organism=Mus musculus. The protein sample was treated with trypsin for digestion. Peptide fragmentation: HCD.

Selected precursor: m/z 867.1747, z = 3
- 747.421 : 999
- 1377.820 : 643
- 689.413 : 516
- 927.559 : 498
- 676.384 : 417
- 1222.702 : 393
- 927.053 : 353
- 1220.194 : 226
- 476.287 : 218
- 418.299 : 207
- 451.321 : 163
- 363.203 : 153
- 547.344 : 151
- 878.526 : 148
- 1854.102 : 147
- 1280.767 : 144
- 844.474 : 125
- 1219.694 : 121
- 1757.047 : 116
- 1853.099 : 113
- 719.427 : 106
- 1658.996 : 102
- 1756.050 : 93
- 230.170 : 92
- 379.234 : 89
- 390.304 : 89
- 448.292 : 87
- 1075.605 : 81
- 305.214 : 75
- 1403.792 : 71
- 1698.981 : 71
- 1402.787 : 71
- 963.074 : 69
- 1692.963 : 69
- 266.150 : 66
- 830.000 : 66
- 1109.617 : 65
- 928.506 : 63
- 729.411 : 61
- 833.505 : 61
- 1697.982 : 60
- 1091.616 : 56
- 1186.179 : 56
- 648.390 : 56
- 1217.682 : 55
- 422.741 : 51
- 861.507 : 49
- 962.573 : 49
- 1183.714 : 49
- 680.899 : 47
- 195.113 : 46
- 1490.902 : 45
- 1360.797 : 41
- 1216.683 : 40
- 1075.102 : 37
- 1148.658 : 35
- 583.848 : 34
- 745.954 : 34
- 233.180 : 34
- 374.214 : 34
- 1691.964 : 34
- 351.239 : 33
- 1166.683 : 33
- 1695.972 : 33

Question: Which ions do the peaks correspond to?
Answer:
y1: 451.321
y5: 833.505
y8: 1183.714
y9: 1280.767
y10: 1377.820
y10++: 689.413
y11: 1490.902
y11++: 745.954
y13: 1658.996
y13++: 830.000
y14: 1756.050
y14++: 878.526
y15: 1853.099
y15++: 927.053
y16++: 962.573
y18++: 1091.616
b1: 418.299
b2: 547.344
b3: 676.384
b4: 747.421
b5: 844.474
b8: 1109.617
b9: 1222.702
b18++: 1075.102
y4-NH3: 719.427
y8-NH3: 1166.683
y8-NH3++: 583.848
y10-NH3: 1360.797
y10-NH3++: 680.899
b4-H2O: 729.411
a1: 390.304
a3: 648.390
precursor-NH3+++: 861.507
internal-PP: 195.113
internal-APP: 266.150
internal-APPP: 363.203
internal-PPAL: 379.234
internal-PPPAL: 476.287
whole tag: 305.214
y15++ 13C: 927.559
y16++ 13C: 963.074
b18++ 13C: 1075.605
y14 13C: 1757.047
y15 13C: 1854.102

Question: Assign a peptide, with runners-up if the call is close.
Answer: [TMTpro]-LEEAPPPALPPPPRPVADK[TMTpro]
Certainty: high